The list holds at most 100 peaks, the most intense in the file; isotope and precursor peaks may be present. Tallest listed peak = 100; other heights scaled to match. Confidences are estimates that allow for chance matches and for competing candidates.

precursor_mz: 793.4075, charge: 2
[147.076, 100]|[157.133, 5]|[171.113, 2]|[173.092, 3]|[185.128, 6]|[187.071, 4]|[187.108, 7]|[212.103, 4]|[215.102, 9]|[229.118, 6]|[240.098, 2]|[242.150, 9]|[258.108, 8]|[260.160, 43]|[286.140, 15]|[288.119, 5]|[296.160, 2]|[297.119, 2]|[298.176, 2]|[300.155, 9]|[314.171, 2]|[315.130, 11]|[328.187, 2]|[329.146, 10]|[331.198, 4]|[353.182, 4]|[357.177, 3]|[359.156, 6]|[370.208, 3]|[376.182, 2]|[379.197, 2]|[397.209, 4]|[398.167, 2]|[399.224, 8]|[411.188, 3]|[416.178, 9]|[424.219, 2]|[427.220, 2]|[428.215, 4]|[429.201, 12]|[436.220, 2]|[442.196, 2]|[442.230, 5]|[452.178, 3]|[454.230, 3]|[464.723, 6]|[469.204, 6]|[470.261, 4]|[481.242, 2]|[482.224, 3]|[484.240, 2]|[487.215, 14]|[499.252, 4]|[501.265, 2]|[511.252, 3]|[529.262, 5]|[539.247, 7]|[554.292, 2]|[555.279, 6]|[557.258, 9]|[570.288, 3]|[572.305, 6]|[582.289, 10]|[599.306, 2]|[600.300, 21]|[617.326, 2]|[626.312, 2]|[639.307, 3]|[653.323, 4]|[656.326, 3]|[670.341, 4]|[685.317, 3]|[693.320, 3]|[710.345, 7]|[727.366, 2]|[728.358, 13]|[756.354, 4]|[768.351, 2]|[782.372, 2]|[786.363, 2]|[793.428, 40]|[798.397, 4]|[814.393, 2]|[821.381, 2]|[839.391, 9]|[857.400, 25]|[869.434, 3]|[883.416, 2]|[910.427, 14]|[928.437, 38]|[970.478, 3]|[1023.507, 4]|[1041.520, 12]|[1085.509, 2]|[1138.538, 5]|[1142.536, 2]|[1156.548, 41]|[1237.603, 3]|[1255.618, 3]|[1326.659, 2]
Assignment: ATGEQIQEAIDVALQ
Est. probability: 0.99
Lower-ranked matches: none
Calculated mass: 1584.7995 Da
Matched intensity: 74%
Bond coverage: 12 of 14
Protein: Multifunctional fusion protein (alh-6, G5EC31)
Residues: 97-111
Protein's organism: Caenorhabditis elegans
Stretches of unproven order: A1-T2, G3-E4
Assignments: 147.076: y1 +Q; 260.160: y2 +L; 331.198: y3 +A; 173.092: b2 +AT; 359.156: b4 +GE; 487.215: b5 +Q; 600.300: b6 +I; 728.358: b7 +Q; 857.400: b8 +E; 928.437: b9 +A; 1041.520: b10 +I; 1156.548: b11 +D; 1255.618: b12 +V; 1326.659: b13 +A; 242.150: y2-H2O; 314.171: y3-NH3; 212.103: b3-H2O; 469.204: b5-H2O; 582.289: b6-H2O; 710.345: b7-H2O; 839.391: b8-H2O; 910.427: b9-H2O; 1023.507: b10-H2O; 1138.538: b11-H2O; 1237.603: b12-H2O; 572.305: a6; 157.133: internal-AI-CO; 171.113: internal-VA; 185.128: internal-AI; 187.071: internal-GE; 187.108: internal-DV-CO; 215.102: internal-DV; 229.118: internal-ID; 240.098: internal-EQ-H2O; 258.108: internal-EQ; 286.140: internal-DVA; 288.119: internal-TGE; 297.119: internal-GEQ-H2O; 300.155: internal-AID; 315.130: internal-GEQ; 328.187: internal-IDV; 329.146: internal-QEA; 370.208: internal-QIQ; 399.224: internal-AIDV; 416.178: internal-TGEQ; 428.215: internal-GEQI; 429.201: internal-EAID; 442.230: internal-IQEA; 499.252: internal-EQIQ

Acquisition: In terms of species, the sample is from Caenorhabditis elegans. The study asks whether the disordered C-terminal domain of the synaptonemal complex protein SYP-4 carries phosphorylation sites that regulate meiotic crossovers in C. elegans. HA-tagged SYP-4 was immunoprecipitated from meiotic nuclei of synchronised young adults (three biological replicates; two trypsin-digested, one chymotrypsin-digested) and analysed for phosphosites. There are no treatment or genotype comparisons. Conditions of this sample: strain: syp-4::ha(ie29); gfp::cosa-1(meIs8); genotype: HA-tagged SYP-4, GFP-tagged COSA-1; material: meiotic nuclei from germline; time: young adult (48 hours after L1); medium: peptone-enriched nematode growth medium with E. coli OP50; treatment: bait: anti-HA antibody (SYP-4::HA); extract: anti-HA immunoprecipitation, in-gel digestion. The sample was digested using chymotrypsin.